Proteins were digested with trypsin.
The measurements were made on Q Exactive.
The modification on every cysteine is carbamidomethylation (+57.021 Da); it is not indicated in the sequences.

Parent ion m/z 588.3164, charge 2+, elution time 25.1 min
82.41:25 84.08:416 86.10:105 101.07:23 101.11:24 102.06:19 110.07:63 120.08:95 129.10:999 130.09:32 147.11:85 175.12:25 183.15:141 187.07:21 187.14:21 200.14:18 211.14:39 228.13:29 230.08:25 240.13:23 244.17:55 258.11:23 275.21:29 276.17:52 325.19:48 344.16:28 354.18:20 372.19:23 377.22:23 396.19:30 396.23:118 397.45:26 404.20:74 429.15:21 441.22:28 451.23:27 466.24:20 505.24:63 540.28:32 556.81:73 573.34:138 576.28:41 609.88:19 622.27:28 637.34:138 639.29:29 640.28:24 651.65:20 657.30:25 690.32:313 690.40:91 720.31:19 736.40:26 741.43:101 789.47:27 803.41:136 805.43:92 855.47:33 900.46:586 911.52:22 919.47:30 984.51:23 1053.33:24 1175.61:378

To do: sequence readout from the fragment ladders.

In neutral form, the 2+ precursor at m/z 588.3164 has a mass of 1174.618 Da.

y series, read from the C-terminus, beginning at water plus a proton (19.018):
y1 147.11: +128.09 = K
y2 244.17: +97.06 = P
y3 404.20: +160.03 = C(+57.02)
y4 505.24: +101.04 = T
y5 576.28: +71.04 = A
y6 690.32: +114.04 = N
y7 803.41: +113.09 = L/I
y8 900.46: +97.05 = P
Step from the final y ion to the whole peptide (MH+): 275.17 = perhaps F + K (order unknown)

Reading, N- to C-terminus: {275.17}PLNATCPK (unresolved stretches are given as masses). Leu and Ile weigh the same, so both are written L.

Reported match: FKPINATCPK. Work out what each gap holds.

275.17 Da is FK, whose residues add up to 275.163.
The peptide's calculated mass is 1174.617 Da.

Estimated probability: 0.99
Fragment annotation: 129.10 y1-H2O; 900.46 y8; 84.08 K-NH3 immonium; 690.32 y6; 803.41 y7; 396.23 internal PINA; 86.10 L/I immonium; 120.08 F immonium; 147.11 y1; 404.20 y3; 505.24 y4; 244.17 y2; 276.17 b2; 325.19 internal PIN; 576.28 y5; 130.09 y1-NH3; 657.30 internal PINATC; 101.11 K immonium